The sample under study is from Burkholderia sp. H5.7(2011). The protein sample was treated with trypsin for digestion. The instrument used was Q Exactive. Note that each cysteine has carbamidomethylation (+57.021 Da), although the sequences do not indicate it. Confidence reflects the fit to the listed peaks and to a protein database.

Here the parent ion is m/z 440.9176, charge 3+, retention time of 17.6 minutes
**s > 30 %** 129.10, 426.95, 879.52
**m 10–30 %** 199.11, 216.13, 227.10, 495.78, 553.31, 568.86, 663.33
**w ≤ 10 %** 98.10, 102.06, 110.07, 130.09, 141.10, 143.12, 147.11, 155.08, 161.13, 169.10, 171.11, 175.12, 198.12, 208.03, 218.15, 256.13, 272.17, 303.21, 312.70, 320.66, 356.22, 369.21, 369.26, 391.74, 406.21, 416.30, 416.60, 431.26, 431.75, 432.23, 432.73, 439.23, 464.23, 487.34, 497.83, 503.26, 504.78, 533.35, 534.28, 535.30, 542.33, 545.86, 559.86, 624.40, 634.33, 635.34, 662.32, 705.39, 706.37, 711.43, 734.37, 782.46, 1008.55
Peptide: SKPEPASHALKR
Confidence: 99%
Modifications: none
Formula: C57H97N19O17
Calculated mass: 1319.7310 Da
Cleavages seen: 10 of 11
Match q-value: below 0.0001
Order not fixed by the main ion series: S1-K2
Annotated peaks:
175.12,y1
303.21,y2
416.30,y3
487.34,y4
624.40,y5
312.70,y5(2+)
711.43,y6
356.22,y6(2+)
782.46,y7
391.74,y7(2+)
879.52,y8
1008.55,y9
504.78,y9(2+)
553.31,y10(2+)
369.21,y10(3+)
216.13,b2
431.26,y8-H2O(2+)
431.75,y8-NH3(2+)
495.78,y9-H2O(2+)
198.12,b2-H2O
199.11,b2-NH3
256.13,internal-PAS
464.23,internal-PASHA
102.06,imm. E
110.07,imm. H